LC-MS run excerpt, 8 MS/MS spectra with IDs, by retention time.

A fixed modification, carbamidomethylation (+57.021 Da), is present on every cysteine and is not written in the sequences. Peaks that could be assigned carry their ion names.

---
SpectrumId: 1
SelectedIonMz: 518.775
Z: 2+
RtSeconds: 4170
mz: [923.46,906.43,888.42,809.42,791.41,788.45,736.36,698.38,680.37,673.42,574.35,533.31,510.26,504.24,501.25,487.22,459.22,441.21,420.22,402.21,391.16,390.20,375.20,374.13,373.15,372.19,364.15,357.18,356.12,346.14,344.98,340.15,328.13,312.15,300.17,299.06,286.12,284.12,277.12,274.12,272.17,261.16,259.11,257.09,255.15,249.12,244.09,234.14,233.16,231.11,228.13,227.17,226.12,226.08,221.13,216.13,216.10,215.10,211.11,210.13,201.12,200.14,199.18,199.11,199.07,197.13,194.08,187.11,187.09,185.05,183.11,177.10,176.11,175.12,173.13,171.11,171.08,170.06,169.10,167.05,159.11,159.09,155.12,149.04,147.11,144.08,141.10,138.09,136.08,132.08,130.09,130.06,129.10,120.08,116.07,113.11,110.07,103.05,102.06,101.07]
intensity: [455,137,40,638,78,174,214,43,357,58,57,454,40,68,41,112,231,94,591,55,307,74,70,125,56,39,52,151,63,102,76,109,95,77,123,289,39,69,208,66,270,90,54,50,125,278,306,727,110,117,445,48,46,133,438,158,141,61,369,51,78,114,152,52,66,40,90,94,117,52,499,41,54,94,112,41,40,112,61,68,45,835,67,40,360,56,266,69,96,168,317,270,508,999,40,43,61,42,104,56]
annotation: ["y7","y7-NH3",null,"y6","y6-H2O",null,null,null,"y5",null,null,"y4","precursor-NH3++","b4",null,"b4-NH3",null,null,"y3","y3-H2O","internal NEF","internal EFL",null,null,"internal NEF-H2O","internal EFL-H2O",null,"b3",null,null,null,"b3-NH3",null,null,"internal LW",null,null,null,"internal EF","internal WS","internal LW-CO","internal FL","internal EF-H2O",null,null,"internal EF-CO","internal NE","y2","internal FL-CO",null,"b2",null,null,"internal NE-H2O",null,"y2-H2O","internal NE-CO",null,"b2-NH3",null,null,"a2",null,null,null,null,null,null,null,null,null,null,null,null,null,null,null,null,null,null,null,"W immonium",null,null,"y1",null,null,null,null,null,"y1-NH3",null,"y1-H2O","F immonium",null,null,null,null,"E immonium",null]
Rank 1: LNEFLWSK - 0.99
Elemental formula: C50H73N11O13
Explained intensity: 63%
Stretches of unproven order: none

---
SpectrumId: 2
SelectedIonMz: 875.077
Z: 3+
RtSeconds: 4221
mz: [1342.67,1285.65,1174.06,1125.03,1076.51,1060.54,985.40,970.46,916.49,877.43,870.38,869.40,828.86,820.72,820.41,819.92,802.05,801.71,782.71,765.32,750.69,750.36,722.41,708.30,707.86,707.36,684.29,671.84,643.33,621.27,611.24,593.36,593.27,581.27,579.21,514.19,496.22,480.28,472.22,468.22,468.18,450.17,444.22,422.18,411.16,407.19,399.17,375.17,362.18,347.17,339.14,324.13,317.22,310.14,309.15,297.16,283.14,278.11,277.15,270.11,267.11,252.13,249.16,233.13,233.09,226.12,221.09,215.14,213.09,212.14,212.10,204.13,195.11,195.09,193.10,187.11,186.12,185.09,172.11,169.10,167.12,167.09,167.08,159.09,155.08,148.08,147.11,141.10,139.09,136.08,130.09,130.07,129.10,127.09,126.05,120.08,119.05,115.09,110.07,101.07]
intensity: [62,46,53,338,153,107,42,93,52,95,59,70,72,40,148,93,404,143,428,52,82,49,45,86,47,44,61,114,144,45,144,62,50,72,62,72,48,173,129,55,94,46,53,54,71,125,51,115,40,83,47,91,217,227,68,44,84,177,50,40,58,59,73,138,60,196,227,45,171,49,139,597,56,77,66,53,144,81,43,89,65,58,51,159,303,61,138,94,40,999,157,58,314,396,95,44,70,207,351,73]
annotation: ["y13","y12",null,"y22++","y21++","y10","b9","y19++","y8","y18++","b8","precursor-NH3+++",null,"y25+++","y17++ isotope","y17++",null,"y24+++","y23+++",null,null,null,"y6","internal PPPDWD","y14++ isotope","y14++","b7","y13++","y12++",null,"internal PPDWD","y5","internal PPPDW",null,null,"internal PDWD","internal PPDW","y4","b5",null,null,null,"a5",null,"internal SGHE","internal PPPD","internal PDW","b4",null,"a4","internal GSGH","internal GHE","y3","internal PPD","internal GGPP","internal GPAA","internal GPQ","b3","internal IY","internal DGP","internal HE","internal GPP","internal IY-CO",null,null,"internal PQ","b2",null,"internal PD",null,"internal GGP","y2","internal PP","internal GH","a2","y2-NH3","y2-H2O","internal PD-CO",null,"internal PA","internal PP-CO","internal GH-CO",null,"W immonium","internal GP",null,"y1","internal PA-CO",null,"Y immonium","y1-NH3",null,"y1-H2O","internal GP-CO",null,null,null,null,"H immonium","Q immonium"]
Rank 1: YGGPPPDWDGPAAGPQGSGHEIYIGK - 0.99
Elemental formula: C119H167N31O37
Explained intensity: 82%
Stretches of unproven order: P6-D7, G10-A12, P15-Q16, G17-S18, G19-H20

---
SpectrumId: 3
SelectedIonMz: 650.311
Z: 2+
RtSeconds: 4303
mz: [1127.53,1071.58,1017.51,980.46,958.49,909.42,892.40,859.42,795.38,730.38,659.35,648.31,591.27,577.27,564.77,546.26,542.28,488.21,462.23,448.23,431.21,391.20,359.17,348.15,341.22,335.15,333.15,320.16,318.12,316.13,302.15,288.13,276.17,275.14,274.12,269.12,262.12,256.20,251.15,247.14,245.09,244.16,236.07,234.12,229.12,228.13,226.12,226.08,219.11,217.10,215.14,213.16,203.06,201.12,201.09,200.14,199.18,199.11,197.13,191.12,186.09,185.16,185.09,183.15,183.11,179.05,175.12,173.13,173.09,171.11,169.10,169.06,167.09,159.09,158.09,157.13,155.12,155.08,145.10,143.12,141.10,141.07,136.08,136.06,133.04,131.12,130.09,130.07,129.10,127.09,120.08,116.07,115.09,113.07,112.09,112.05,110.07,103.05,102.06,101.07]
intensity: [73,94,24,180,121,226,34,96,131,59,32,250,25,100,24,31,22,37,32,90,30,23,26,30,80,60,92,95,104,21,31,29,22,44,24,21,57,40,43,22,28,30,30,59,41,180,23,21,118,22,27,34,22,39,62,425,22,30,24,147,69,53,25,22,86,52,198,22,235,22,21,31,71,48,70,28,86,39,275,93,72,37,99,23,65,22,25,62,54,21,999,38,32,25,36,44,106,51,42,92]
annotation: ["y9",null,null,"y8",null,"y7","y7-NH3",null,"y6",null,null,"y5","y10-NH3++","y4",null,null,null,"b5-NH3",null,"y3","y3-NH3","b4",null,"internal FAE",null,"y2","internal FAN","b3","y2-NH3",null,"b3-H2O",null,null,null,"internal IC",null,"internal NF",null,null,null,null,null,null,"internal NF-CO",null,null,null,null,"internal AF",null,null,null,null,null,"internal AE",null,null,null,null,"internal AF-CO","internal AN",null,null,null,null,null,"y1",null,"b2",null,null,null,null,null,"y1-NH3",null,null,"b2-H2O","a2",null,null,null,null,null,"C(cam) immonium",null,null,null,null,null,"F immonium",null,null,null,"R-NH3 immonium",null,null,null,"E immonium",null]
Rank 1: TAFANFAEICR - 0.99
Elemental formula: C57H86N16O17S
Explained intensity: 55%
Stretches of unproven order: T1-A2

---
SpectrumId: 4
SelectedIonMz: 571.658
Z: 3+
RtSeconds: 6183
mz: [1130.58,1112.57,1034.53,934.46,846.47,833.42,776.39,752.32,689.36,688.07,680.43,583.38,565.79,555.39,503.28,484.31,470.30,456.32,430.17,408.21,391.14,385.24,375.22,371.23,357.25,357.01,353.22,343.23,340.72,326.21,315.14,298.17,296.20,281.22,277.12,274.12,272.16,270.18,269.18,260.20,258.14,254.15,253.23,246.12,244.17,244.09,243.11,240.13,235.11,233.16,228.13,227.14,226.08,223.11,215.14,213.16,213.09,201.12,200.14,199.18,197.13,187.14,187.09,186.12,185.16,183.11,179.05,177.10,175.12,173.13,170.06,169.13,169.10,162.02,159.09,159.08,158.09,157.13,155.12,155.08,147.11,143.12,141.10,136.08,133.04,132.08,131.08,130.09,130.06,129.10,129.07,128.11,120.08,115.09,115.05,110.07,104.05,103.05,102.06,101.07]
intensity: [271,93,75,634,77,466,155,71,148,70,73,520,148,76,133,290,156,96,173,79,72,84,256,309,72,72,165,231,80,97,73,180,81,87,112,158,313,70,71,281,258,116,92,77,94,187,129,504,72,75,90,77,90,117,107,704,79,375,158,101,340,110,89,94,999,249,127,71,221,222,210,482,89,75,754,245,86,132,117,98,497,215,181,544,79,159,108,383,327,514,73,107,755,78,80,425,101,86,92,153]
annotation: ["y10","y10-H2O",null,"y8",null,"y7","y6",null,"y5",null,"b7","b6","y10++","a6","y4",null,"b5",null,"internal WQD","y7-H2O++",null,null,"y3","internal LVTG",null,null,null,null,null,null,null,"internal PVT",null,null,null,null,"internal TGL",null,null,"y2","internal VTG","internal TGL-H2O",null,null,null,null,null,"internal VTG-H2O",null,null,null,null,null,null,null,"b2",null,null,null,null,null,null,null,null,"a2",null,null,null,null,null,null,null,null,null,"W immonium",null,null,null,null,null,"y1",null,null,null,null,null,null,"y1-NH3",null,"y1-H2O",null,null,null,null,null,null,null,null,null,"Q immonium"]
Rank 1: VLVTGLPVTGSWQDLK - 0.99
Elemental formula: C79H129N19O23
Explained intensity: 47%
Stretches of unproven order: V1-L2, V3-G5

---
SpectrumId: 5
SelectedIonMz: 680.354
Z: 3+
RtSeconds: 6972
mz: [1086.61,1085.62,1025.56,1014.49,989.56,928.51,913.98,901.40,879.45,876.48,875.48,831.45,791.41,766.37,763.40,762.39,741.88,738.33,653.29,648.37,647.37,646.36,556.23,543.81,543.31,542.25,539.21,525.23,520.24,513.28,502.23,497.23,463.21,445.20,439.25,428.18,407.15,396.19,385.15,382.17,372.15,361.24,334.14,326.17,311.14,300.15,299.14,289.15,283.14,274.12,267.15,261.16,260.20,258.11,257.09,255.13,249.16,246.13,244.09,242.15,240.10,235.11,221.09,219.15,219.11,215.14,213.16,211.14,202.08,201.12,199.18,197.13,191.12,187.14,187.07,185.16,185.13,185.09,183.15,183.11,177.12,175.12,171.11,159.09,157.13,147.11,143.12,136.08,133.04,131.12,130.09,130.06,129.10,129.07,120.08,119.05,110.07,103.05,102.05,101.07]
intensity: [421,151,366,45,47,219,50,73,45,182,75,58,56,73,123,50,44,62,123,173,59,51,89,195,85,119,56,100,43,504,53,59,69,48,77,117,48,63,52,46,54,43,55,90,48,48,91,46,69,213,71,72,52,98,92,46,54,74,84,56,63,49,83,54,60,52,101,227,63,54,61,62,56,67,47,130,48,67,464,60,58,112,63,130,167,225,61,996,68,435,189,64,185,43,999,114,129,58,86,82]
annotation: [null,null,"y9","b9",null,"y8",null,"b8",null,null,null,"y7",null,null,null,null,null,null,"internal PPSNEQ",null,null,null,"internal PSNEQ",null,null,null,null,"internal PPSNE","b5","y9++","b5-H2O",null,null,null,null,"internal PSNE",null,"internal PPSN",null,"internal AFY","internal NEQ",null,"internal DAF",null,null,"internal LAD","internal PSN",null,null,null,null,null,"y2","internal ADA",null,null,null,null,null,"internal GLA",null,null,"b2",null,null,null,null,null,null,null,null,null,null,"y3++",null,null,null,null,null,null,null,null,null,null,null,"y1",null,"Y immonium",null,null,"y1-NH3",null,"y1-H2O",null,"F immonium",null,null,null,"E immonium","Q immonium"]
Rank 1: YGLADAFYLPPSNEQILK - 0.99
Elemental formula: C96H143N21O28
Explained intensity: 44%
Stretches of unproven order: Y1-G2, L3-D5, A6-Y8, S12-Q15

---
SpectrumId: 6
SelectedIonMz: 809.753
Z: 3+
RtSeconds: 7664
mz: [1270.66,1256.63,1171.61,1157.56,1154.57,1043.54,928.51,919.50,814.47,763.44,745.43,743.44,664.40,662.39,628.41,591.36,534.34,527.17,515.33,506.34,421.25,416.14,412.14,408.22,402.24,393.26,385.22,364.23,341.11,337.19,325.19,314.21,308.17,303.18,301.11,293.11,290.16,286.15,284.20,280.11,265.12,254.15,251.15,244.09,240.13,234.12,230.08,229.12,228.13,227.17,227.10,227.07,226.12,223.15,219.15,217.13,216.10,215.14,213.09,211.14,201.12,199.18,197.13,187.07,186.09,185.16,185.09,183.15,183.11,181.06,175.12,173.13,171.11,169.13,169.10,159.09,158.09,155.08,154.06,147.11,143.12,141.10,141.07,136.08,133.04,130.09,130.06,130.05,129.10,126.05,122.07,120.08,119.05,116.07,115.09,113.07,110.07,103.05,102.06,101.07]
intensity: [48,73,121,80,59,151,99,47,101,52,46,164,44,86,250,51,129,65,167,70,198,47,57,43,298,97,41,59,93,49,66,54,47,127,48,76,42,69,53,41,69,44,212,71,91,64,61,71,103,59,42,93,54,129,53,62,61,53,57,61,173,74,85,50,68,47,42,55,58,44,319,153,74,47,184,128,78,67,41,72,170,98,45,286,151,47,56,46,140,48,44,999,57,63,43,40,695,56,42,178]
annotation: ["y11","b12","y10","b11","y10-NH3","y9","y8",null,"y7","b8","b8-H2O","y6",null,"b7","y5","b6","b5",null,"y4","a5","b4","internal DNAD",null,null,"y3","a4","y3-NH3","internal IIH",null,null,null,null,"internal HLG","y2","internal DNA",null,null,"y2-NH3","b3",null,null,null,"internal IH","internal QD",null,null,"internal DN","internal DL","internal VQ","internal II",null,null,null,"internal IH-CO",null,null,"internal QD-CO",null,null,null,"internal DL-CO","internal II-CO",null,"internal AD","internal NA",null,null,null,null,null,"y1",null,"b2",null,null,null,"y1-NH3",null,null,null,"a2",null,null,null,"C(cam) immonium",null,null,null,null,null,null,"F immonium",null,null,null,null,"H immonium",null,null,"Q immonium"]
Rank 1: GIIHLGATSCFVQDNADLIVQR - 0.99
Elemental formula: C105H171N31O33S
Explained intensity: 65%
Stretches of unproven order: G1-I2, S9-F11

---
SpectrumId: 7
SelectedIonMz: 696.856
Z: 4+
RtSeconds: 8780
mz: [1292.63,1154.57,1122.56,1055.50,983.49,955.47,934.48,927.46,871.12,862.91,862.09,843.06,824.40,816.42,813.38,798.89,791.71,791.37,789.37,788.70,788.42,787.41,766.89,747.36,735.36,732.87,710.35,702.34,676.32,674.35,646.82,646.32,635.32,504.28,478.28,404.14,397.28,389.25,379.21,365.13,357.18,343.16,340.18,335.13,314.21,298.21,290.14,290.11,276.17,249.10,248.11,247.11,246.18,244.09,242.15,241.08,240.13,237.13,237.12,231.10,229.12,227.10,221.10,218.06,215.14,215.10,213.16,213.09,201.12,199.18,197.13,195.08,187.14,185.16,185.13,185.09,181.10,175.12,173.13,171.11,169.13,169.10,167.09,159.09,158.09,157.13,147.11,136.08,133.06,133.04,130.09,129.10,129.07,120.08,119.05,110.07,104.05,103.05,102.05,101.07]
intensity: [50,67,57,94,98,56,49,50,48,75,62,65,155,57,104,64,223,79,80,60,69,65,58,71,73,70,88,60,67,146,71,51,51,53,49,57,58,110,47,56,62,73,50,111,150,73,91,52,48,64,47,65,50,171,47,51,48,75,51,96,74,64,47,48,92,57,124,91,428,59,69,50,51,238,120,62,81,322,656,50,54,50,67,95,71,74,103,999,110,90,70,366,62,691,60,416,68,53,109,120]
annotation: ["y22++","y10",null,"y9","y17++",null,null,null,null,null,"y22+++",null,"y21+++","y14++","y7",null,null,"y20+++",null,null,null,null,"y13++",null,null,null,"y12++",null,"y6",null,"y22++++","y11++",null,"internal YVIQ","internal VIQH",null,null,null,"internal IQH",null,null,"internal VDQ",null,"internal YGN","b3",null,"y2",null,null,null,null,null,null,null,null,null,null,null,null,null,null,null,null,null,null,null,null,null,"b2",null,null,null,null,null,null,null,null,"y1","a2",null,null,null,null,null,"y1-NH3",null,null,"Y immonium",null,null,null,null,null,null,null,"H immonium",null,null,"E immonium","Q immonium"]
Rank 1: SLIVDQYGNYVIQHVIEHGSLEDR - 0.99
Elemental formula: C123H190N34O40
Explained intensity: 44%
Stretches of unproven order: S1-L2, D5-Y7, G8-Y10, I16-E17, G19-E22

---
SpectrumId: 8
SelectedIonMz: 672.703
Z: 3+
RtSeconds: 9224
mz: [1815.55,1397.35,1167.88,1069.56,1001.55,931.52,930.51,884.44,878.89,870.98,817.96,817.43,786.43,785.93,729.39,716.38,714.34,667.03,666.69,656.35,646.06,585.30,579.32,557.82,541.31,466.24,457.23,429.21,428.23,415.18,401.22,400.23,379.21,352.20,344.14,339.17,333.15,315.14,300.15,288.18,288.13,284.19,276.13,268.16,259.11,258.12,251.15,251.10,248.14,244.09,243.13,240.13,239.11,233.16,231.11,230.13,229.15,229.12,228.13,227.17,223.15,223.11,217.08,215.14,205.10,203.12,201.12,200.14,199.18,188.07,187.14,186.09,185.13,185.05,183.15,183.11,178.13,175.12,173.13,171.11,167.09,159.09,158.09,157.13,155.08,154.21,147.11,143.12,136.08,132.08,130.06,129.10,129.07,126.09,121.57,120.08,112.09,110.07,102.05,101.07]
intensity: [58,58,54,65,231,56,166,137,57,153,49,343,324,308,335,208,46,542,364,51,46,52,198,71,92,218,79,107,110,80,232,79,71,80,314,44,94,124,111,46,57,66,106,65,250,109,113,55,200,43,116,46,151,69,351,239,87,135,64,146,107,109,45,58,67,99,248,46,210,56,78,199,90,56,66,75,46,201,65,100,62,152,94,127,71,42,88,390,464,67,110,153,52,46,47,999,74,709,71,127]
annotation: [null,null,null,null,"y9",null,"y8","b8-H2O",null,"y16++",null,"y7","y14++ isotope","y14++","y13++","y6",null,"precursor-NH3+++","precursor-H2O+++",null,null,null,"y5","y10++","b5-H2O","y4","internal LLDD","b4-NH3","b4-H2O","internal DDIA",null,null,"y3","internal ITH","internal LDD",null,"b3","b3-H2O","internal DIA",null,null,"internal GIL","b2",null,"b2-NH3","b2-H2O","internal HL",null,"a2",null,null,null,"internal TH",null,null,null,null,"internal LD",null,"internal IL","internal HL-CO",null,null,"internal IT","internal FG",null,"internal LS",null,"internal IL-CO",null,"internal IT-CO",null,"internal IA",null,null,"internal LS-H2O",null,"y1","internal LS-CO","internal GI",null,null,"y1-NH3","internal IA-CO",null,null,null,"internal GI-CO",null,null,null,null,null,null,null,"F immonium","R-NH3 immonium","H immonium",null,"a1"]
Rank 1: QFGILLDDIAITHLSFGR - 0.99
Elemental formula: C93H146N24O26
Explained intensity: 70%
Stretches of unproven order: Q1-F2, L6-D8, F16-G17

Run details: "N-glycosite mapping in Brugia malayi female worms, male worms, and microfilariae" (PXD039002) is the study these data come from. Derived from Brugia malayi. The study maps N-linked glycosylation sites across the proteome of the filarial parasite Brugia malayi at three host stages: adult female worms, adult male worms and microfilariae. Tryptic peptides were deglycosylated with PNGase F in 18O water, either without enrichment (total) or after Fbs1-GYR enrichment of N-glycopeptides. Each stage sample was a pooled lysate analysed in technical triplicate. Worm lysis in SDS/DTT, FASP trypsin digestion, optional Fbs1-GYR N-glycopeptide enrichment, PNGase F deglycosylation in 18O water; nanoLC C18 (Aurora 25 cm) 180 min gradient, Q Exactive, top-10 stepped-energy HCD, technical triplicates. The sample: material: microfilariae; time: microfilariae; treatment: PNGase F deglycosylation in 18O water; extract: total tryptic peptides (no enrichment). For digestion, trypsin was used. Note that the data were acquired on Q Exactive with HCD fragmentation.